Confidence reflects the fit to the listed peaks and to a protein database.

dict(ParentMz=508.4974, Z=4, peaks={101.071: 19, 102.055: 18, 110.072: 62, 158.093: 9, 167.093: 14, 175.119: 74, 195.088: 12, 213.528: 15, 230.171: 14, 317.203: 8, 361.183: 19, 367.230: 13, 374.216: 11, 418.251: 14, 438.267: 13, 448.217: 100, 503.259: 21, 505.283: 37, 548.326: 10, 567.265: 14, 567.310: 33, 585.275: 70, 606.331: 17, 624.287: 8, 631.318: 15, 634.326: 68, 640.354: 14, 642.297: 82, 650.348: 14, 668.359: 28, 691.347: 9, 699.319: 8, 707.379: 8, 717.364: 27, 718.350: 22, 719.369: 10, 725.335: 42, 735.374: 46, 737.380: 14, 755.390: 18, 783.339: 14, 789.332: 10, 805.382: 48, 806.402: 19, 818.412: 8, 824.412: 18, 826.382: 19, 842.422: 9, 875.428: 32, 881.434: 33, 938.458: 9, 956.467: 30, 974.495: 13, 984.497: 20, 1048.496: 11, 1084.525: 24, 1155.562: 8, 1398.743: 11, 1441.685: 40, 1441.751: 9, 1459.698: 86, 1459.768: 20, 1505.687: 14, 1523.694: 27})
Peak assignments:
m/z 101.071: imm Q
m/z 102.055: imm E
m/z 110.072: imm H
m/z 158.093: y1-NH3
m/z 175.119: y1
m/z 230.171: cleaved tag
m/z 367.230: b1
m/z 374.216: y3
m/z 438.267: b2
m/z 503.259: y4
m/z 567.310: b3
m/z 631.318: y5
m/z 650.348: b4-H2O
m/z 668.359: b4
m/z 718.350: y6
m/z 737.380: b5-H2O
m/z 755.390: b5
m/z 805.382: y7
m/z 824.412: b6-H2O
m/z 842.422: b6
m/z 881.434: b7-H2O
m/z 938.458: b8-H2O
m/z 956.467: b8
m/z 1084.525: b9
m/z 1155.562: b10
Rank 1: [TMT6plex]-HAETSSGGQAASSQEQAR
Certainty: firm
Elemental formula: C77[13C]4H132N27[15N]O33; Error: -0.6 ppm; Matched intensity: 36%; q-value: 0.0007; Source protein: Filaggrin (FLG, P20930); Location: 1657-1674; Species: Homo sapiens; Precursor neutral mass: 2029.960 Da; Stretches of unproven order: Q16-A17

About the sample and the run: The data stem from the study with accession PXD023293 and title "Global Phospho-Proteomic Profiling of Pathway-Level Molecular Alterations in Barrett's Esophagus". The origin of the sample is Homo sapiens. Sample details: material: esophageal biopsy; multiplexed: Barrett's esophagus, paired adjacent normal and non-Barrett's control biopsies. Proteolytic enzyme: trypsin. MS/MS acquired on Q Exactive HF-X. Processing: isotope clusters collapsed and converted to charge 1; other peaks left as measured.